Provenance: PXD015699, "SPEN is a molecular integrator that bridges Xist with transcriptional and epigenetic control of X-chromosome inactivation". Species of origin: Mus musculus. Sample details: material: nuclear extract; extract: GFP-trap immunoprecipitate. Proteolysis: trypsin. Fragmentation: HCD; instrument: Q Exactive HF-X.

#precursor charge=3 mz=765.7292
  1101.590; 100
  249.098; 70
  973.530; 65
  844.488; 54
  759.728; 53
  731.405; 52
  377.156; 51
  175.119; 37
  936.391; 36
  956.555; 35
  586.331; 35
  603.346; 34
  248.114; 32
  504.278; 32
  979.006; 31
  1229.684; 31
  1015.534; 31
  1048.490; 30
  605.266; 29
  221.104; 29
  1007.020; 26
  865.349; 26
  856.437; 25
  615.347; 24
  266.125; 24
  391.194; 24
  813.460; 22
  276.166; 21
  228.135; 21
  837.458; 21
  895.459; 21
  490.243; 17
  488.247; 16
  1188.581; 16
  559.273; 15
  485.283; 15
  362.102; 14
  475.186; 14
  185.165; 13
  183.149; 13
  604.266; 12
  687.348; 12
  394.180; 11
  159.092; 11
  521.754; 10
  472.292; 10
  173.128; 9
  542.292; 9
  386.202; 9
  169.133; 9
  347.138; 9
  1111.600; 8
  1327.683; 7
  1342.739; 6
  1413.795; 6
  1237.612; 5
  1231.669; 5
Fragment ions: 175.119 y1 | 391.194 y3 | 504.278 y4 | 603.346 y5 | 731.405 y6 | 844.488 y7 | 973.530 y8 | 1101.590 y9 | 1229.684 y10 | 615.347 y10++ | 1413.795 y12 | 1015.534 y17++ | 266.125 b2 | 394.180 b3 | 542.292 y9-H2O++ | 1007.020 y17-NH3++ | 248.114 b2-H2O | 249.098 b2-NH3 | 377.156 b3-NH3 | 490.243 b4-NH3 | 605.266 b5-NH3 | 865.349 b7-NH3 | 936.391 b8-NH3 | 1048.490 b9-H2O | 759.728 precursor-H2O+++ | 228.135 int QV | 386.202 int KQE
Candidate: QHQLDMEALKQELQVLSER - very high, 99%
Formula: C97H163N29O33S | Calculated monoisotopic mass: 2294.1689 Da | Matched intensity: 67% | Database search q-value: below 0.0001 | Protein: TRIO and F-actin-binding protein (Triobp, Q99KW3) | Location: 1840-1858 | Precursor neutral mass: 2294.166 Da